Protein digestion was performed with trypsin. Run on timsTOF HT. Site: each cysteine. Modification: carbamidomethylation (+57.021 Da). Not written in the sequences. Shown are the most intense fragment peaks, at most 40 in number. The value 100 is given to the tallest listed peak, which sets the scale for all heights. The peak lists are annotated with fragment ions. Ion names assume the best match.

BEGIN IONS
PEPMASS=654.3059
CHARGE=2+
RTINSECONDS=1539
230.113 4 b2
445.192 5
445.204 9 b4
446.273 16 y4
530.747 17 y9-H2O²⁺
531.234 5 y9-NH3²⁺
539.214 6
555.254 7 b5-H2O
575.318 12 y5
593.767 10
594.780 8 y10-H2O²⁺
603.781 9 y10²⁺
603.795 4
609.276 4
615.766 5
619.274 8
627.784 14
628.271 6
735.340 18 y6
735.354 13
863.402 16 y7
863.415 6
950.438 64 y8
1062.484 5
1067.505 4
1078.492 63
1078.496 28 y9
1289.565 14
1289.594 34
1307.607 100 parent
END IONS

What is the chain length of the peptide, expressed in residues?
The peptide has 11 residues.

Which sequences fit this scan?
1) TQQSQCESLAR (confidence 0.99)

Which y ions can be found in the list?
y4, y5, y6, y7, y8, y9 and y10.

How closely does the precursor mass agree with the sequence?
The calculated m/z equals 654.3041; accordingly, the error equals +2.8 ppm.

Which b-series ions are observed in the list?
b2 and b4.